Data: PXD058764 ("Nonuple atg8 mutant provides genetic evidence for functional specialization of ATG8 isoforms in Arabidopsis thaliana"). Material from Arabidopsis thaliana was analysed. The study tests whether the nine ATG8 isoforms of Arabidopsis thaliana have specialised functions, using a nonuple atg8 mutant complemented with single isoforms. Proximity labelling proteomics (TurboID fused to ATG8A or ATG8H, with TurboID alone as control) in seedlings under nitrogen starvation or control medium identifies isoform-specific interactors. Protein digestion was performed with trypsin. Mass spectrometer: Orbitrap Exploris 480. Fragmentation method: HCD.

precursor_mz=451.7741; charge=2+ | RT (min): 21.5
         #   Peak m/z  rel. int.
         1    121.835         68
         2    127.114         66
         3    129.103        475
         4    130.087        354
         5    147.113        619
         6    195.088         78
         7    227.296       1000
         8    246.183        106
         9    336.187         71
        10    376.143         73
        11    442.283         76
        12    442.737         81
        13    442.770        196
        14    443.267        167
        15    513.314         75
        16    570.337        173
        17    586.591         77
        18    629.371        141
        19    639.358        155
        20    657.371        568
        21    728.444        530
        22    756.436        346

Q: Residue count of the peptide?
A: A total of 9 residues.

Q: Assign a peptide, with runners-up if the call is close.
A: RLATAGSVK
Conf.: 0.99

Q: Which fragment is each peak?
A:
ion	m/z
y1-H2O	129.103
y1-NH3	130.087
y1	147.113
y2	246.183
b4	442.283
precursor-H2O++	442.770
precursor-NH3++	443.267
b5	513.314
b6	570.337
a7	629.371
b7-H2O	639.358
b7	657.371
y8-H2O	728.444
b8	756.436